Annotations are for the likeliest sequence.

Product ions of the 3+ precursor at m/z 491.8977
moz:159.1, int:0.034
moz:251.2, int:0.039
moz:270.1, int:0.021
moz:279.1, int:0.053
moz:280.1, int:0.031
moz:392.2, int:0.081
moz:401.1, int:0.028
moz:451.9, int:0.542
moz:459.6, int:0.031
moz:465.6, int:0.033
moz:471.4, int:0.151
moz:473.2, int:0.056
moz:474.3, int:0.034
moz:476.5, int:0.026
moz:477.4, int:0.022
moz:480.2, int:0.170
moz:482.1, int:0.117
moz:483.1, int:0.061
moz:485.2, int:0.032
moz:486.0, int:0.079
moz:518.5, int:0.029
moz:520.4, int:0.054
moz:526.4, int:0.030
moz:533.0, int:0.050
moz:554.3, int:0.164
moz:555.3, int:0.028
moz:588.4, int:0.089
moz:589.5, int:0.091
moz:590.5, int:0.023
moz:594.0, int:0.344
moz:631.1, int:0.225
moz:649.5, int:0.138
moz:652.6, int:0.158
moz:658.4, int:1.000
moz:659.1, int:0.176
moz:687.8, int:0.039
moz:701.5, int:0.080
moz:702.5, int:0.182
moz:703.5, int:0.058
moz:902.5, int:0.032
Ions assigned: 159.1 b2; 270.1 b3-H2O; 392.2 y4; 451.9 y9(2+); 485.2 b9(2+); 486.0 prec-H2O(3+); 520.4 y10(2+); 554.3 b5-H2O; 555.3 b5-H2O 13C; 594.0 y11(2+); 649.5 y12-H2O(2+); 658.4 y12(2+); 902.5 y9
Call: GTEFHPGENIGMGK
Match confidence: 90%
Other possibilities: none
Modifications: none
Molecular formula: C63H96N18O21S
Monoisotopic mass: 1472.6718 Da
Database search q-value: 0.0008

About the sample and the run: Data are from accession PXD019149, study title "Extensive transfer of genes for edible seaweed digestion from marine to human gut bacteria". Species of origin: Bacteroides thetaiotaomicron. Bacteroides thetaiotaomicron strain 3731 was grown on seaweed-derived carrageenan or galactose as the sole carbon source, in triplicate. Soluble, secreted and membrane proteomes were enriched and analysed by LC-MS/MS to find proteins used in seaweed polysaccharide degradation. Digested with trypsin. MS/MS on LTQ Orbitrap Classic, fragmentation by CID. The fragment scans are low resolution (about ±0.5 m/z).